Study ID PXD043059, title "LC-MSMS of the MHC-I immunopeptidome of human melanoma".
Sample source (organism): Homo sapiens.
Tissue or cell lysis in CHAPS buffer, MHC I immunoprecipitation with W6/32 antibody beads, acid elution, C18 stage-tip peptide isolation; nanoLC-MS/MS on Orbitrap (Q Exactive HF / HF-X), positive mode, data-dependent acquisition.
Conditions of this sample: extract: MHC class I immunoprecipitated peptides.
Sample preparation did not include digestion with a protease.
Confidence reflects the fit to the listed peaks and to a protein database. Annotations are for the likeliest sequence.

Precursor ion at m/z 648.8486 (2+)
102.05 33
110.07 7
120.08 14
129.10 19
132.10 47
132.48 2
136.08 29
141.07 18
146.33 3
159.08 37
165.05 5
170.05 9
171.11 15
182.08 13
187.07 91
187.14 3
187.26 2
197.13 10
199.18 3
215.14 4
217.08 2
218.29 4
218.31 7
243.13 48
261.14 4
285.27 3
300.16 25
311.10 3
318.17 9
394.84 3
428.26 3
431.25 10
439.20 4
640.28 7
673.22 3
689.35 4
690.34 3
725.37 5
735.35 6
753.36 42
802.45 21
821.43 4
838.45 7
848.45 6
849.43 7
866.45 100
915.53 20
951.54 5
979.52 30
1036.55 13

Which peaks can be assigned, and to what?
* 866.45 = b7
* 187.07 = int(GE)
* 243.13 = y2-H2O
* 132.10 = y1
* 753.36 = b6
* 159.08 = int(GE-CO)
* 102.05 = Imm-E
* 979.52 = b8
* 136.08 = Imm-Y
* 300.16 = y3-H2O
* 802.45 = b7-CH4SO
* 915.53 = b8-CH4SO
* 171.11 = int(IG)
* 1036.55 = b9
* 431.25 = y4
* 318.17 = y3
* 838.45 = a7
* 640.28 = b5
* 735.35 = b6-H2O
* 951.54 = a8
* 725.37 = a6
* 439.20 = b3
* 261.14 = y2

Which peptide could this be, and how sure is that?
KYM(ox)NSLLIGEL (prob. 0.99)

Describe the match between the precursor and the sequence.
Since the calculated m/z is 648.8470, the error works out to +2.4 ppm.

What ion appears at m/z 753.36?
Assignment for m/z 753.36: b6, i.e. the first 6 residues (KYMNSL), charge 1+.

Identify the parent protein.
Acyl-CoA (8-3)-desaturase (FADS1, O60427), residues 83 to 93.

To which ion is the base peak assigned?
At m/z 866.45 the ion is b7, which denotes the first 7 residues (KYMNSLL), charge 1+.